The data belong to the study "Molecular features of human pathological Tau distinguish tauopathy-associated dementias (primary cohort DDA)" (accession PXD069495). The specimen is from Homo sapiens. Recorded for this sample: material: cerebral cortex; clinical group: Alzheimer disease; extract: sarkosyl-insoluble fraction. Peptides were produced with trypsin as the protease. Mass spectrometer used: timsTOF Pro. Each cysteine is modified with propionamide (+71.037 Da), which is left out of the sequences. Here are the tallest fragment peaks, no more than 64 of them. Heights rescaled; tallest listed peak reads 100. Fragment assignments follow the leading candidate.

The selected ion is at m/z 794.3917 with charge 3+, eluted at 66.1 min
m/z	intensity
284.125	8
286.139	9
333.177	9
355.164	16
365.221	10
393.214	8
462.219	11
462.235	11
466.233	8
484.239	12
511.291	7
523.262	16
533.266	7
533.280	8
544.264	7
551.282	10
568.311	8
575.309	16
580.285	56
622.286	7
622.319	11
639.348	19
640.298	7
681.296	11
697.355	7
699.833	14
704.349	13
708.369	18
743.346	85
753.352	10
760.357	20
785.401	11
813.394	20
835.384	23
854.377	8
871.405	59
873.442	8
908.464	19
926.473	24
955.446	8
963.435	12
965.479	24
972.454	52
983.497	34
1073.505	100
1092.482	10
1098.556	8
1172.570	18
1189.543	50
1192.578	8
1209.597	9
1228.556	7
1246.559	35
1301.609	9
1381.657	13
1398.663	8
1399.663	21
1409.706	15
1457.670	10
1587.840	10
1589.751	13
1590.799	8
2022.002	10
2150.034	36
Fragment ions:
m/z 466.233: y3
m/z 523.262: y4
m/z 580.285: y5
m/z 743.346: y6
m/z 871.405: y7
m/z 972.454: y8
m/z 1073.505: y9
m/z 1172.570: y10
m/z 1301.609: y11
m/z 1398.663: y12
m/z 699.833: y12²⁺
m/z 568.311: b6
m/z 639.348: b7
m/z 813.394: b8
m/z 926.473: b9
m/z 983.497: b10
m/z 1209.597: b12
m/z 1409.706: b14
m/z 854.377: y7-NH3
m/z 1381.657: y12-NH3
m/z 393.214: b4-NH3
m/z 551.282: b6-NH3
m/z 622.319: b7-NH3
m/z 908.464: b9-H2O
m/z 965.479: b10-H2O
m/z 1192.578: b12-NH3
m/z 785.401: a8
m/z 284.125: internal GPE
Putative peptide: QPALSAACLGPEVTTQYGGQYR (prob. 0.99)
Mods: only the fixed ones | Error: +2.2 ppm | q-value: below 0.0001 | Protein match: Acylamino-acid-releasing enzyme (APEH, P13798) | Organism: Homo sapiens | Neutral mass: 2380.153 Da | Order taken from the database: Q1-A6, Q20-R22